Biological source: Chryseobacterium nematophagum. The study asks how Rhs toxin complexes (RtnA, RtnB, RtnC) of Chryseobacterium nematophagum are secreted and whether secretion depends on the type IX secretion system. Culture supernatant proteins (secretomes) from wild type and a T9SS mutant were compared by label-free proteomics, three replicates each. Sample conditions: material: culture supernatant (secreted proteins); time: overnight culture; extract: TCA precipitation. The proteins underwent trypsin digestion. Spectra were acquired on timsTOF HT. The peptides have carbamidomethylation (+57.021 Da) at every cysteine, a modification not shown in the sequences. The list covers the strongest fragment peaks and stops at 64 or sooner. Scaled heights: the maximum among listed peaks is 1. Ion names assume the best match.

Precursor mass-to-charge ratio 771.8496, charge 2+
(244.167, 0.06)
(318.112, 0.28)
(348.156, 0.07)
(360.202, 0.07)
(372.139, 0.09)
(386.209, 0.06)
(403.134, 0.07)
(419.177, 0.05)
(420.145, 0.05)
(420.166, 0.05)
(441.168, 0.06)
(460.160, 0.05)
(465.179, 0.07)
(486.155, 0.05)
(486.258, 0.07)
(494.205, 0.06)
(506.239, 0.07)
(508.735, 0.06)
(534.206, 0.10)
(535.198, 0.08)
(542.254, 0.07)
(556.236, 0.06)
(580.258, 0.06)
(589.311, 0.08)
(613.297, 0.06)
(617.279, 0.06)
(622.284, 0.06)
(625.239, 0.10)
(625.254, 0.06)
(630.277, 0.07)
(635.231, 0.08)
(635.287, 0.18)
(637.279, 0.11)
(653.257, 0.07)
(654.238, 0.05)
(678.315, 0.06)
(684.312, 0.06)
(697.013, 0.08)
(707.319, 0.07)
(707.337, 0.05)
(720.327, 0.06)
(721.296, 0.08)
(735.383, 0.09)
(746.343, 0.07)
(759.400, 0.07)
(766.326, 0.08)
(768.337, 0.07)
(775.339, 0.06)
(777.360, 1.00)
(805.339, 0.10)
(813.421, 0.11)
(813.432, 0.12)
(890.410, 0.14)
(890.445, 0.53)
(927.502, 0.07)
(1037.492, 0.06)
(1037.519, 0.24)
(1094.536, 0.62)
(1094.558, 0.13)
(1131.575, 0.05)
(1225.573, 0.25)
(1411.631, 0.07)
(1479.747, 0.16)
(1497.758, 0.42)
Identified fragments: 244.167 -> y2 +PK, 589.311 -> y5 +MVD, 777.360 -> y7 +GM, 890.445 -> y8 +L, 1037.519 -> y9 +F, 1094.536 -> y10 +G, 1225.573 -> y11 +M, 613.297 -> y11(2+), 1411.631 -> y13 +GE, 318.112 -> b3 +MGE, 766.326 -> b7, 635.231 -> b6-18, 805.339 -> b8-18, 419.177 -> internal GMMV, 465.179 -> internal EMGF
First choice: MGEMGFLGMMVDPK
Confidence: 99%
Calculated monoisotopic mass: 1541.6751 Da
Cleavages seen: 8 of 13
Protein's organism: Chryseobacterium nematophagum
Residues whose order the peaks leave open: G2-E3, G8-M9, M10-D12, P13-K14